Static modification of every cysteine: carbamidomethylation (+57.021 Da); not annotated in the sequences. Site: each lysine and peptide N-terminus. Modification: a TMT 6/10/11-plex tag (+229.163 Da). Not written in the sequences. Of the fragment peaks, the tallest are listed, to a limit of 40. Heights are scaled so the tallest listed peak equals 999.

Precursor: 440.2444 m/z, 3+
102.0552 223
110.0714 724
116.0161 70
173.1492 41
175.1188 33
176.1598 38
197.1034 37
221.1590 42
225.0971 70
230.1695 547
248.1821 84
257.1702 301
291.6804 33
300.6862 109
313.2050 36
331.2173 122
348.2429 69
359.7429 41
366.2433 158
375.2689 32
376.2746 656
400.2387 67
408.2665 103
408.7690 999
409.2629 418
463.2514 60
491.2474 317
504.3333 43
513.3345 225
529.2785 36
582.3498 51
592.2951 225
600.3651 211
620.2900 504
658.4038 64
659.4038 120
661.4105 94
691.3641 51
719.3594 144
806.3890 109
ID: TCEVSHK
Assignment confidence: 0.99
Molecular formula: C50[13C]8H97N13[15N]2O17S | Theoretical neutral mass: 1317.7117 Da | Precursor mass error: -0.2 ppm | Explained intensity: 65% | Bonds covered: 6 of 6 | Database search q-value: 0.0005 | Measured neutral mass: 1317.711 Da | Termini: one end was not made by the enzyme | Residues whose order the peaks leave open: none
Interpreted peaks:
y1+ 376.2746
y2+ 513.3345
y2++ 257.1702
y3+ 600.3651
y3++ 300.6862
b1+ 331.2173
b2+ 491.2474
b3+ 620.2900
b4+ 719.3594
b5+ 806.3890
y3-H2O+ 582.3498
y3-H2O++ 291.6804
a2+ 463.2514
a3+ 592.2951
a4+ 691.3641
int. SH-CO 197.1034
int. SH 225.0971
Imm-E 102.0552
Imm-H 110.0714
whole tag 230.1695

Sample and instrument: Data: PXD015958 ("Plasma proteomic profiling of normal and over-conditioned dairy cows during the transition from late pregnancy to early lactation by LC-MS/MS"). The sample derives from Bos taurus. The study asks how the plasma proteome of dairy cows changes during the transition from late pregnancy to early lactation, and whether it differs between over-conditioned (high body condition score) and normal cows. Plasma from 5 cows per group at days -49, +7 and +21 relative to calving was measured by TMT 10plex quantitative proteomics, with a pooled internal standard in each plex. Sample details: strain: Holstein; material: blood plasma. Proteolytic enzyme: trypsin. Recorded on Q Exactive Plus.